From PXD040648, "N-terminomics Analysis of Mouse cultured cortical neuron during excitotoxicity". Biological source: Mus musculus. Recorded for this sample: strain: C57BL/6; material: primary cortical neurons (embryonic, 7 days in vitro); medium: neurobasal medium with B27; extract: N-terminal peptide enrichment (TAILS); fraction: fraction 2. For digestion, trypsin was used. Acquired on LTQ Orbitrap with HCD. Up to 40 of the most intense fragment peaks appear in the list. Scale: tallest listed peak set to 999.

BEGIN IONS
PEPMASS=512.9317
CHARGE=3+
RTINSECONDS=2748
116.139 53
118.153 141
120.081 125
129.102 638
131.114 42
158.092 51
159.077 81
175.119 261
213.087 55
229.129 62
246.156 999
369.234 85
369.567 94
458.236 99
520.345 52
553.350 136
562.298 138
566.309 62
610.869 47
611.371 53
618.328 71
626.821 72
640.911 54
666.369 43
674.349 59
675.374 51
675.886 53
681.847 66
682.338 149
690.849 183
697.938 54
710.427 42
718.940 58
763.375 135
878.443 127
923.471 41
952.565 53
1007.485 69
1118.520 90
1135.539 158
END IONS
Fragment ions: y1 at 175.12 | y2 at 246.16 | y4 at 458.24 | y7 at 763.38 | y10^2 at 562.30 | y11^2 at 626.82 | y12^2 at 690.85 | y1-NH3 at 158.09 | y2-NH3 at 229.13 | y12-NH3^2 at 682.34 | a1 at 129.10 | int GT at 159.08 | int PD at 213.09 | immonium F at 120.08
Ranking:
1) (me2)-QQEGFK(me2)GTFPDAR, very likely
PTMs: dimethylation on the N-terminus and dimethylation on K6
Monoisotopic mass: 1535.7732 Da
Precursor error: +0.0 ppm
Matched intensity: 62%
Bond coverage: 7 of 12
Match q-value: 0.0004
Protein match: Non-POU domain-containing octamer-binding protein (Nono, Q99K48)
Measured neutral mass: 1535.773 Da